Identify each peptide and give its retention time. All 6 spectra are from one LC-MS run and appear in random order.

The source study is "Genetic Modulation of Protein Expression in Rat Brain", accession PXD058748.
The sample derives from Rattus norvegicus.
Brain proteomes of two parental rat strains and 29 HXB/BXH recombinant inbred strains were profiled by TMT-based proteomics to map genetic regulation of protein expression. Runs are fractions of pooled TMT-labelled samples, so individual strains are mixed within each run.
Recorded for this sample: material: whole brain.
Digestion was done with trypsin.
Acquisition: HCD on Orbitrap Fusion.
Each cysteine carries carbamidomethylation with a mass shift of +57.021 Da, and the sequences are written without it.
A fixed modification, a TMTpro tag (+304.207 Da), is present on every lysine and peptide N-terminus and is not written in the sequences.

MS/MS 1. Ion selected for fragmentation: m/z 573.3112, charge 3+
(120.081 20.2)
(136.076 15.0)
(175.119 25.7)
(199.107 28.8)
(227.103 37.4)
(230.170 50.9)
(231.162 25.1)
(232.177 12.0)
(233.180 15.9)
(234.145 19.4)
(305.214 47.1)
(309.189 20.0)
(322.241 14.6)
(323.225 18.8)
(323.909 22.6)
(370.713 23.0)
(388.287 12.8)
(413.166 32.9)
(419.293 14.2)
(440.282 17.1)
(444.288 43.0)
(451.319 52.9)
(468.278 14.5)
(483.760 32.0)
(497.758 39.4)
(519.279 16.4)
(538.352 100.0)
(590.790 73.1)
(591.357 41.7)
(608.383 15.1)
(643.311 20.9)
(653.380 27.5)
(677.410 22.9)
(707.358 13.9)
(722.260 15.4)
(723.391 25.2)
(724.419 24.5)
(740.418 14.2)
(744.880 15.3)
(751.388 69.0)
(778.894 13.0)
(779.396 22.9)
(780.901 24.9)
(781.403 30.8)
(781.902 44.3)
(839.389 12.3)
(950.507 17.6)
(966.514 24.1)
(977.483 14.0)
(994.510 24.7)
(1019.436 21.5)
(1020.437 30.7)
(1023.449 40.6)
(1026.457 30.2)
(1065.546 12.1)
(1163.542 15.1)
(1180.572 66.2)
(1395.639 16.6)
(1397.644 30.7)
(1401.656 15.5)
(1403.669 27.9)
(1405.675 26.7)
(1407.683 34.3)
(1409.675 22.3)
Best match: RFCPEADSK
Conf.: secure, 99%
Fragment assignments:
(120.081 20.2) <imm(F)>
(136.076 15.0) <?>
(175.119 25.7) <?>
(199.107 28.8) <?>
(227.103 37.4) <?>
(230.170 50.9) <?>
(231.162 25.1) <b1^2>
(232.177 12.0) <?>
(233.180 15.9) <?>
(234.145 19.4) <?>
(305.214 47.1) <whole tag>
(309.189 20.0) <?>
(322.241 14.6) <?>
(323.225 18.8) <?>
(323.909 22.6) <?>
(370.713 23.0) <?>
(388.287 12.8) <?>
(413.166 32.9) <PEAD internal>
(419.293 14.2) <?>
(440.282 17.1) <?>
(444.288 43.0) <?>
(451.319 52.9) <y1>
(468.278 14.5) <?>
(483.760 32.0) <?>
(497.758 39.4) <b5^2>
(519.279 16.4) <?>
(538.352 100.0) <y2>
(590.790 73.1) <b7^2>
(591.357 41.7) <b2-NH3>
(608.383 15.1) <b2>
(643.311 20.9) <?>
(653.380 27.5) <y3>
(677.410 22.9) <?>
(707.358 13.9) <?>
(722.260 15.4) <?>
(723.391 25.2) <?>
(724.419 24.5) <y4>
(740.418 14.2) <a3>
(744.880 15.3) <?>
(751.388 69.0) <b3-NH3>
(778.894 13.0) <?>
(779.396 22.9) <?>
(780.901 24.9) <?>
(781.403 30.8) <?>
(781.902 44.3) <?>
(839.389 12.3) <?>
(950.507 17.6) <y6>
(966.514 24.1) <a5>
(977.483 14.0) <b5-NH3>
(994.510 24.7) <b5>
(1019.436 21.5) <?>
(1020.437 30.7) <?>
(1023.449 40.6) <?>
(1026.457 30.2) <?>
(1065.546 12.1) <b6>
(1163.542 15.1) <b7-NH3>
(1180.572 66.2) <b7>
(1395.639 16.6) <?>
(1397.644 30.7) <?>
(1401.656 15.5) <?>
(1403.669 27.9) <?>
(1405.675 26.7) <?>
(1407.683 34.3) <?>
(1409.675 22.3) <?>
RT: 18.7 min

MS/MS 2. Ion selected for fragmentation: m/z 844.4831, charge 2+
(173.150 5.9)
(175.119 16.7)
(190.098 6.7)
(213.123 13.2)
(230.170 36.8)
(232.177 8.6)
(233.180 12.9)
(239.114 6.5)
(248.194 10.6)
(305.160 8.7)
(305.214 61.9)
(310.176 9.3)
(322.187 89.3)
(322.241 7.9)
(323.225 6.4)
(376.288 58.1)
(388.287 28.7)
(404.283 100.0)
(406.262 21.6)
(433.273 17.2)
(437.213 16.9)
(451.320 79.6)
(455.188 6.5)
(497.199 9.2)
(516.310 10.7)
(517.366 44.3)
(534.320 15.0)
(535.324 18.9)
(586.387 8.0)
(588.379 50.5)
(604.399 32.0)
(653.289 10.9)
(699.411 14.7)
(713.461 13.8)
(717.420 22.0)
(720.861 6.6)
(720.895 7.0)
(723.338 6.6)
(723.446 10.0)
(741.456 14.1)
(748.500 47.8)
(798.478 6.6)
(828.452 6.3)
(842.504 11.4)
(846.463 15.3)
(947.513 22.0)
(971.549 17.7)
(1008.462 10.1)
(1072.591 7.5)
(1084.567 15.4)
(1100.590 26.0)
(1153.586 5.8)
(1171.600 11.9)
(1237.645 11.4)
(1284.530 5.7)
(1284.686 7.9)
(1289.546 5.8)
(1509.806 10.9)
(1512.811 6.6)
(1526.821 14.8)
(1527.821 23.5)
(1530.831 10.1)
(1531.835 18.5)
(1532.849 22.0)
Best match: VLSHTEEHK
Conf.: secure, 99%
Fragment assignments:
(173.150 5.9) <?>
(175.119 16.7) <?>
(190.098 6.7) <?>
(213.123 13.2) <?>
(230.170 36.8) <?>
(232.177 8.6) <?>
(233.180 12.9) <?>
(239.114 6.5) <HT internal>
(248.194 10.6) <?>
(305.160 8.7) <?>
(305.214 61.9) <whole tag>
(310.176 9.3) <?>
(322.187 89.3) <?>
(322.241 7.9) <?>
(323.225 6.4) <?>
(376.288 58.1) <a1>
(388.287 28.7) <?>
(404.283 100.0) <b1>
(406.262 21.6) <?>
(433.273 17.2) <?>
(437.213 16.9) <?>
(451.320 79.6) <y1>
(455.188 6.5) <SHTE internal>
(497.199 9.2) <HTEE internal>
(516.310 10.7) <?>
(517.366 44.3) <b2>
(534.320 15.0) <?>
(535.324 18.9) <?>
(586.387 8.0) <b3-H2O>
(588.379 50.5) <y2>
(604.399 32.0) <b3>
(653.289 10.9) <?>
(699.411 14.7) <y3-H2O>
(713.461 13.8) <a4>
(717.420 22.0) <y3>
(720.861 6.6) <?>
(720.895 7.0) <?>
(723.338 6.6) <?>
(723.446 10.0) <b4-H2O>
(741.456 14.1) <b4>
(748.500 47.8) <?>
(798.478 6.6) <?>
(828.452 6.3) <y4-H2O>
(842.504 11.4) <b5>
(846.463 15.3) <y4>
(947.513 22.0) <y5>
(971.549 17.7) <b6>
(1008.462 10.1) <?>
(1072.591 7.5) <a7>
(1084.567 15.4) <y6>
(1100.590 26.0) <b7>
(1153.586 5.8) <y7-H2O>
(1171.600 11.9) <y7>
(1237.645 11.4) <b8>
(1284.530 5.7) <?>
(1284.686 7.9) <y8>
(1289.546 5.8) <?>
(1509.806 10.9) <?>
(1512.811 6.6) <?>
(1526.821 14.8) <?>
(1527.821 23.5) <?>
(1530.831 10.1) <?>
(1531.835 18.5) <?>
(1532.849 22.0) <?>
RT: 13.0 min

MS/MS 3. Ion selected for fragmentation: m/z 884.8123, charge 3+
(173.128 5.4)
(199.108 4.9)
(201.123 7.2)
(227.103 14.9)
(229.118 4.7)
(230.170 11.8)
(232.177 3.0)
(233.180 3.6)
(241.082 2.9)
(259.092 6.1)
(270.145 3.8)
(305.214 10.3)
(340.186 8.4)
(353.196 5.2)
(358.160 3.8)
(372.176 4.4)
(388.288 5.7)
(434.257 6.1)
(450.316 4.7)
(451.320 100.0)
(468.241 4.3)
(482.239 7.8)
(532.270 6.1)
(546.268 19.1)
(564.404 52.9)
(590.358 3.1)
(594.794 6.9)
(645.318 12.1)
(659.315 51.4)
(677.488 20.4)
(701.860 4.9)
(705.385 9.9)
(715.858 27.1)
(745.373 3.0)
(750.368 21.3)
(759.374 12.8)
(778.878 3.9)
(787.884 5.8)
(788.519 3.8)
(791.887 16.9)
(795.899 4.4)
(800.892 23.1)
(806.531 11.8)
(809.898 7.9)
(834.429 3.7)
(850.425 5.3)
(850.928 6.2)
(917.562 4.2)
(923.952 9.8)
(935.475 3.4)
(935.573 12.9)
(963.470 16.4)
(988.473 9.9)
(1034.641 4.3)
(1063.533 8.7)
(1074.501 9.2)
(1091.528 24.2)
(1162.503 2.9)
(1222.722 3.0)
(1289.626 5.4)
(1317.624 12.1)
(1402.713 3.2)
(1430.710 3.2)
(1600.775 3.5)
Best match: ERDEEQPELSTVEELIK
Conf.: secure, 99%
Fragment assignments:
(173.128 5.4) <LS-CO internal>
(199.108 4.9) <PE-CO internal>
(201.123 7.2) <LS internal>
(227.103 14.9) <PE internal>
(229.118 4.7) <VE internal>
(230.170 11.8) <?>
(232.177 3.0) <?>
(233.180 3.6) <?>
(241.082 2.9) <EE-H2O internal>
(259.092 6.1) <EE internal>
(270.145 3.8) <?>
(305.214 10.3) <whole tag>
(340.186 8.4) <PEL internal>
(353.196 5.2) <b3^2>
(358.160 3.8) <VEE internal>
(372.176 4.4) <EEL internal>
(388.288 5.7) <?>
(434.257 6.1) <b1>
(450.316 4.7) <?>
(451.320 100.0) <y1>
(468.241 4.3) <?>
(482.239 7.8) <b5^2>
(532.270 6.1) <?>
(546.268 19.1) <b6^2>
(564.404 52.9) <y2>
(590.358 3.1) <b2>
(594.794 6.9) <b7^2>
(645.318 12.1) <?>
(659.315 51.4) <b8^2>
(677.488 20.4) <y3>
(701.860 4.9) <?>
(705.385 9.9) <b3>
(715.858 27.1) <b9^2>
(745.373 3.0) <?>
(750.368 21.3) <b10-H2O^2>
(759.374 12.8) <b10^2>
(778.878 3.9) <?>
(787.884 5.8) <?>
(788.519 3.8) <y4-H2O>
(791.887 16.9) <?>
(795.899 4.4) <?>
(800.892 23.1) <b11-H2O^2>
(806.531 11.8) <y4>
(809.898 7.9) <b11^2>
(834.429 3.7) <b4>
(850.425 5.3) <b12-H2O^2>
(850.928 6.2) <b12-H2O^2 isotope>
(917.562 4.2) <y5-H2O>
(923.952 9.8) <b13^2>
(935.475 3.4) <a5>
(935.573 12.9) <y5>
(963.470 16.4) <b5>
(988.473 9.9) <b14^2>
(1034.641 4.3) <y6>
(1063.533 8.7) <a6>
(1074.501 9.2) <b6-NH3>
(1091.528 24.2) <b6>
(1162.503 2.9) <?>
(1222.722 3.0) <y8>
(1289.626 5.4) <a8>
(1317.624 12.1) <b8>
(1402.713 3.2) <a9>
(1430.710 3.2) <b9>
(1600.775 3.5) <b11-H2O>
RT: 71.6 min

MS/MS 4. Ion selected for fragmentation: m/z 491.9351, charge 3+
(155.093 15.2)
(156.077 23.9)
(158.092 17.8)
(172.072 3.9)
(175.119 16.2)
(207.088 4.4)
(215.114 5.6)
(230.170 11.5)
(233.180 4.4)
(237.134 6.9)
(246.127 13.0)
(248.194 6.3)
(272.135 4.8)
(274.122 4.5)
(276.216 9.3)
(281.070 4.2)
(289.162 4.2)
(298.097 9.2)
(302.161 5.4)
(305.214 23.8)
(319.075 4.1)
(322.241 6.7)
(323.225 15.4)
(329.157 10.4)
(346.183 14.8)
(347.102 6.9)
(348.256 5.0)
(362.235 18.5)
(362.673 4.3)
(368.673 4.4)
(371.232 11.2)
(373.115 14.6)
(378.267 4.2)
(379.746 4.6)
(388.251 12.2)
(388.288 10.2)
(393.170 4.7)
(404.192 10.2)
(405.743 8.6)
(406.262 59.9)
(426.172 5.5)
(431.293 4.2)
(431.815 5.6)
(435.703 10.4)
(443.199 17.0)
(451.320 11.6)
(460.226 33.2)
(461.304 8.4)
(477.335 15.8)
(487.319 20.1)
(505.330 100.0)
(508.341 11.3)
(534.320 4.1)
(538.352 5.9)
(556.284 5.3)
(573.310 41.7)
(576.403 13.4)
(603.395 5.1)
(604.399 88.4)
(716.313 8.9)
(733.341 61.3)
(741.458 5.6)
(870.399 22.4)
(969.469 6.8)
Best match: TVVHCLNGGGR
Conf.: secure, 99%
Fragment assignments:
(155.093 15.2) <?>
(156.077 23.9) <?>
(158.092 17.8) <y1-NH3>
(172.072 3.9) <NG internal>
(175.119 16.2) <y1>
(207.088 4.4) <?>
(215.114 5.6) <y2-NH3>
(230.170 11.5) <?>
(233.180 4.4) <?>
(237.134 6.9) <VH internal>
(246.127 13.0) <CL-CO internal>
(248.194 6.3) <?>
(272.135 4.8) <y3-NH3>
(274.122 4.5) <CL internal>
(276.216 9.3) <?>
(281.070 4.2) <?>
(289.162 4.2) <y3>
(298.097 9.2) <HC internal>
(302.161 5.4) <?>
(305.214 23.8) <whole tag>
(319.075 4.1) <?>
(322.241 6.7) <?>
(323.225 15.4) <?>
(329.157 10.4) <y4-NH3>
(346.183 14.8) <y4>
(347.102 6.9) <?>
(348.256 5.0) <?>
(362.235 18.5) <?>
(362.673 4.3) <?>
(368.673 4.4) <?>
(371.232 11.2) <b4^2>
(373.115 14.6) <?>
(378.267 4.2) <a1>
(379.746 4.6) <?>
(388.251 12.2) <?>
(388.288 10.2) <?>
(393.170 4.7) <?>
(404.192 10.2) <?>
(405.743 8.6) <?>
(406.262 59.9) <b1>
(426.172 5.5) <?>
(431.293 4.2) <?>
(431.815 5.6) <?>
(435.703 10.4) <y8^2>
(443.199 17.0) <y5-NH3>
(451.320 11.6) <?>
(460.226 33.2) <y5>
(461.304 8.4) <?>
(477.335 15.8) <a2>
(487.319 20.1) <b2-H2O>
(505.330 100.0) <b2>
(508.341 11.3) <?>
(534.320 4.1) <?>
(538.352 5.9) <?>
(556.284 5.3) <y6-NH3>
(573.310 41.7) <y6>
(576.403 13.4) <a3>
(603.395 5.1) <?>
(604.399 88.4) <b3>
(716.313 8.9) <y7-NH3>
(733.341 61.3) <y7>
(741.458 5.6) <b4>
(870.399 22.4) <y8>
(969.469 6.8) <y9>
RT: 13.3 min

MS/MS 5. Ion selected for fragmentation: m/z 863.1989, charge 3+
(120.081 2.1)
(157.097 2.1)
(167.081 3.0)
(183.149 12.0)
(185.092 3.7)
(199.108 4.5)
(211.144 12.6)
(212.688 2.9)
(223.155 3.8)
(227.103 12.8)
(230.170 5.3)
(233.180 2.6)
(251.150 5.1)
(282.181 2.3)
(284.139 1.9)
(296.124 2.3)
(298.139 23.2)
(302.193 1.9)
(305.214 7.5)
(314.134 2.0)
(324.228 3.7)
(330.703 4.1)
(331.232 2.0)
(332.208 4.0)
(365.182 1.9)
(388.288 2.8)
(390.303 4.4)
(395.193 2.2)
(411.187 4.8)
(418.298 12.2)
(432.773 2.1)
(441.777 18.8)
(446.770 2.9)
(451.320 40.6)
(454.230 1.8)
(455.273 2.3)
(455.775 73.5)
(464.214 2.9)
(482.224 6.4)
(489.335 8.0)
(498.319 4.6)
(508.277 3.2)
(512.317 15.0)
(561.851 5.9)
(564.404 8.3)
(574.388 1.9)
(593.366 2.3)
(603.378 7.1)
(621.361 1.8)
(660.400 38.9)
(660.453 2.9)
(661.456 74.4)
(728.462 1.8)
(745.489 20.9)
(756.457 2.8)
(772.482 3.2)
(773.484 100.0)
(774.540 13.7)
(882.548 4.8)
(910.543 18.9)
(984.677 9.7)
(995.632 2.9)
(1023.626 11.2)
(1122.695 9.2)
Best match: LANGLHLVPSPEAPILPLK
Conf.: secure, 99%
Fragment assignments:
(120.081 2.1) <?>
(157.097 2.1) <PS-CO internal>
(167.081 3.0) <PS-H2O internal>
(183.149 12.0) <PI-CO internal>
(185.092 3.7) <PS internal>
(199.108 4.5) <PE-CO internal>
(211.144 12.6) <PI internal>
(212.688 2.9) <?>
(223.155 3.8) <LH-CO internal>
(227.103 12.8) <PE internal>
(230.170 5.3) <?>
(233.180 2.6) <?>
(251.150 5.1) <LH internal>
(282.181 2.3) <API internal>
(284.139 1.9) <?>
(296.124 2.3) <SPE-H2O internal>
(298.139 23.2) <PEA internal>
(302.193 1.9) <?>
(305.214 7.5) <whole tag>
(314.134 2.0) <SPE internal>
(324.228 3.7) <PIL internal>
(330.703 4.1) <?>
(331.232 2.0) <y3^2>
(332.208 4.0) <?>
(365.182 1.9) <?>
(388.288 2.8) <?>
(390.303 4.4) <a1>
(395.193 2.2) <PEAP internal>
(411.187 4.8) <PSPE internal>
(418.298 12.2) <b1>
(432.773 2.1) <?>
(441.777 18.8) <?>
(446.770 2.9) <b6-H2O^2>
(451.320 40.6) <y1>
(454.230 1.8) <?>
(455.273 2.3) <?>
(455.775 73.5) <b6^2>
(464.214 2.9) <?>
(482.224 6.4) <PSPEA internal>
(489.335 8.0) <b2>
(498.319 4.6) <?>
(508.277 3.2) <PEAPI internal>
(512.317 15.0) <b7^2>
(561.851 5.9) <b8^2>
(564.404 8.3) <y2>
(574.388 1.9) <?>
(593.366 2.3) <?>
(603.378 7.1) <b3>
(621.361 1.8) <PEAPIL internal>
(660.400 38.9) <b4>
(660.453 2.9) <?>
(661.456 74.4) <y3>
(728.462 1.8) <?>
(745.489 20.9) <a5>
(756.457 2.8) <b5-NH3>
(772.482 3.2) <?>
(773.484 100.0) <b5>
(774.540 13.7) <y4>
(882.548 4.8) <a6>
(910.543 18.9) <b6>
(984.677 9.7) <y6>
(995.632 2.9) <a7>
(1023.626 11.2) <b7>
(1122.695 9.2) <b8>
RT: 83.2 min

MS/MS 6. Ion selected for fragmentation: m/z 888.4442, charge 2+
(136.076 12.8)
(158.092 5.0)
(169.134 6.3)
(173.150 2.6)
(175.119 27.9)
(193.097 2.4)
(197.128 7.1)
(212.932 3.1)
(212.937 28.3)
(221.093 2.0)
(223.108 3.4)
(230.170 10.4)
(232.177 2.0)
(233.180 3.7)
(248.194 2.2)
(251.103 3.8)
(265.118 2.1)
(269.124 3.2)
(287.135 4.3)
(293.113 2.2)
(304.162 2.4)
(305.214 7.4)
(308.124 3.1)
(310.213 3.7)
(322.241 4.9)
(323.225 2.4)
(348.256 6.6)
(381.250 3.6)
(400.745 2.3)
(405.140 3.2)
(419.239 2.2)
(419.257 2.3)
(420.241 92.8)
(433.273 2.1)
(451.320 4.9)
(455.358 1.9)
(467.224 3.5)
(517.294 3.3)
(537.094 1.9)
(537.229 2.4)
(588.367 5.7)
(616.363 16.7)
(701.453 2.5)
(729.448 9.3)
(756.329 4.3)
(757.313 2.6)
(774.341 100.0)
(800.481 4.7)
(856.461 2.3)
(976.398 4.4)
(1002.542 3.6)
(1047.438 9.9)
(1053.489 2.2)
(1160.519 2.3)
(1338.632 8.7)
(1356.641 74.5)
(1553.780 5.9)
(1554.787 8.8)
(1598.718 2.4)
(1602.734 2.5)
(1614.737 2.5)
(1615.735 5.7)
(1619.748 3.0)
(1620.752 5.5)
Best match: DPVIASDGYSYER
Conf.: secure, 99%
Fragment assignments:
(136.076 12.8) <imm(Y)>
(158.092 5.0) <y1-NH3>
(169.134 6.3) <PV-CO internal>
(173.150 2.6) <?>
(175.119 27.9) <y1>
(193.097 2.4) <GY-CO internal>
(197.128 7.1) <PV internal>
(212.932 3.1) <?>
(212.937 28.3) <?>
(221.093 2.0) <GY internal>
(223.108 3.4) <YS-CO internal>
(230.170 10.4) <?>
(232.177 2.0) <?>
(233.180 3.7) <?>
(248.194 2.2) <?>
(251.103 3.8) <YS internal>
(265.118 2.1) <YE-CO internal>
(269.124 3.2) <?>
(287.135 4.3) <y2-NH3>
(293.113 2.2) <YE internal>
(304.162 2.4) <y2>
(305.214 7.4) <whole tag>
(308.124 3.1) <GYS internal>
(310.213 3.7) <PVI internal>
(322.241 4.9) <?>
(323.225 2.4) <?>
(348.256 6.6) <?>
(381.250 3.6) <PVIA internal>
(400.745 2.3) <?>
(405.140 3.2) <?>
(419.239 2.2) <?>
(419.257 2.3) <?>
(420.241 92.8) <b1>
(433.273 2.1) <?>
(451.320 4.9) <?>
(455.358 1.9) <?>
(467.224 3.5) <y3>
(517.294 3.3) <b2>
(537.094 1.9) <?>
(537.229 2.4) <y4-NH3>
(588.367 5.7) <a3>
(616.363 16.7) <b3>
(701.453 2.5) <a4>
(729.448 9.3) <b4>
(756.329 4.3) <y6-H2O>
(757.313 2.6) <y6-NH3>
(774.341 100.0) <y6>
(800.481 4.7) <b5>
(856.461 2.3) <?>
(976.398 4.4) <y8>
(1002.542 3.6) <b7>
(1047.438 9.9) <y9>
(1053.489 2.2) <?>
(1160.519 2.3) <y10>
(1338.632 8.7) <y12-H2O>
(1356.641 74.5) <y12>
(1553.780 5.9) <?>
(1554.787 8.8) <?>
(1598.718 2.4) <?>
(1602.734 2.5) <?>
(1614.737 2.5) <?>
(1615.735 5.7) <?>
(1619.748 3.0) <?>
(1620.752 5.5) <?>
RT: 37.2 min